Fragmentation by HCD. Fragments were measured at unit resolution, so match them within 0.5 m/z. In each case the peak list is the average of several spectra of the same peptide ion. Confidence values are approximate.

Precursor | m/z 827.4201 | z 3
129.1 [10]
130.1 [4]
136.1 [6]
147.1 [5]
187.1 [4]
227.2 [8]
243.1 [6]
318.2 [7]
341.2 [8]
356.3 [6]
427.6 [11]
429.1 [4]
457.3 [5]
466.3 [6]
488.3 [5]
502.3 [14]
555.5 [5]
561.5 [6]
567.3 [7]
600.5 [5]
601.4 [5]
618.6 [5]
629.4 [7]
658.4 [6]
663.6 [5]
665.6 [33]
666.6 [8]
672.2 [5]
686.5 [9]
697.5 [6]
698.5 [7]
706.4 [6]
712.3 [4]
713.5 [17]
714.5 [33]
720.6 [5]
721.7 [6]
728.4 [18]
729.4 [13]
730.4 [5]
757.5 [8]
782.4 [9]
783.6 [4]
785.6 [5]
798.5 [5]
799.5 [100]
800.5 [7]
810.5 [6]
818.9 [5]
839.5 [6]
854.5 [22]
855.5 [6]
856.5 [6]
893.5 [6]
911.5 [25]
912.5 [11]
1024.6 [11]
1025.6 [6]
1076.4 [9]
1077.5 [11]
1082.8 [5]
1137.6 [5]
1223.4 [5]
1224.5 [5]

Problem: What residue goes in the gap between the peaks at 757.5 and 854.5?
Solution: Observed 97.0, residue mass 97.1, matched to proline (P).

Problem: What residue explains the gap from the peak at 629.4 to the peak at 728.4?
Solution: It works out to 99.0, which fits valine (V) (residue mass 99.1).

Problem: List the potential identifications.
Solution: GYVHGDVKPENFLLGPPGTPEEK [high, 99%]

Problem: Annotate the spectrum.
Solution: [(147.1, "y1"), (502.3, "y4"), (757.5, "y7"), (854.5, "y8"), (911.5, "y9"), (1024.6, "y10"), (1137.6, "y11"), (457.3, "b4"), (629.4, "b6"), (728.4, "b7"), (785.6, "b14^2"), (129.1, "y1-18"), (893.5, "y9-18"), (839.5, "b8-17"), (136.1, "imm Y"), (855.5, "y8 13C"), (912.5, "y9 13C"), (1025.6, "y10 13C")]

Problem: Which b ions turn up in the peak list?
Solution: b4, b6, b7 and b14.